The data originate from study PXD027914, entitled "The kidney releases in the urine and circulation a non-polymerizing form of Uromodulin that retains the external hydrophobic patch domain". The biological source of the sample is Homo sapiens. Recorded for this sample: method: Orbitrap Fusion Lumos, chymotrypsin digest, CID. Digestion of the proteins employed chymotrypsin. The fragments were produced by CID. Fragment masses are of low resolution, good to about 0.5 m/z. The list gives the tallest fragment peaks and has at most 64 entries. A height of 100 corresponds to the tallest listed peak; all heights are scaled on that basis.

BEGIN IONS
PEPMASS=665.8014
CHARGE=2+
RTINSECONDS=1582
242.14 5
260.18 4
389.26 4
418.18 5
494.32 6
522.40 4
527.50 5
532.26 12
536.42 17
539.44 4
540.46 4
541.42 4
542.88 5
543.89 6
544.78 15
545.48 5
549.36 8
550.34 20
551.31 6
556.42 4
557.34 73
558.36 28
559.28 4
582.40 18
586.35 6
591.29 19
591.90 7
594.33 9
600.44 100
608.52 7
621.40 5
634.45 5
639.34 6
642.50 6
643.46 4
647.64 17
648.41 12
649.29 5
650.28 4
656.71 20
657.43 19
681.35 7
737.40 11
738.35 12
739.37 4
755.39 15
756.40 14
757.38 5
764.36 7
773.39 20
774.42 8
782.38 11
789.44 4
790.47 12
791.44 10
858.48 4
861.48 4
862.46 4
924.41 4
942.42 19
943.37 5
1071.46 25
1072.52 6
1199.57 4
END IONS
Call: VIHN(deam)ESTC(cam)EQL
Match confidence: 80%
Precursor neutral mass: 1329.588 Da
Fragment assignments: y2 +QL 260.18; y3 +E 389.26; y4 +C(cam) 549.36; y6 +ST 737.40; b5 594.33; b6 +S 681.35; b7 +T 782.38; b8 +C(cam) 942.42; b9 +E 1071.46; b9²⁺ 536.42; b10 +Q 1199.57; b10²⁺ 600.44; y2-H2O 242.14; y4-NH3 532.26; b7-H2O 764.36; b8-H2O 924.41; parent-H2O²⁺ 656.71; b8+i 943.37; b9+i 1072.52